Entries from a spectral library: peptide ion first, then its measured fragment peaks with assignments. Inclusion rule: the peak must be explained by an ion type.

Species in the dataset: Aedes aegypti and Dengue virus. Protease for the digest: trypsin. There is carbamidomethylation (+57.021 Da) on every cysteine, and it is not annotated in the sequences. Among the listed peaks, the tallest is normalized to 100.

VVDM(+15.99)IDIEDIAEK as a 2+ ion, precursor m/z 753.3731
	129.10,100.0 (y_1-H2O+)
	130.09,9.9 (y_1-NH3+)
	147.11,20.6 (y_1+)
	171.15,68.6 (a_2+)
	199.14,20.6 (b_2+)
	258.14,9.6 (y_2-H2O+)
	276.15,7.6 (y_2+)
	314.17,24.5 (b_3+)
	347.19,23.9 (y_3+)
	362.14,13.0 (int VDM(+15.99))
	376.15,10.0 (int DM(+15.99)I)
	460.28,18.4 (y_4+)
	461.21,16.0 (b_4+)
	473.19,9.6 (int DIED)
	491.18,12.6 (int DM(+15.99)ID)
	575.30,13.5 (y_5+)
	704.35,25.1 (y_6+)
	721.37,6.5 (precursor-CH4SO++)
	817.43,24.3 (y_7+)
	932.46,69.0 (y_8+)
	1045.54,40.1 (y_9+)
	1128.57,7.5 (y_10-CH4SO+)
	1192.58,6.9 (y_10+)
	1243.60,22.7 (y_11-CH4SO+)
	1307.61,21.1 (y_11+)
Certainty: 0.99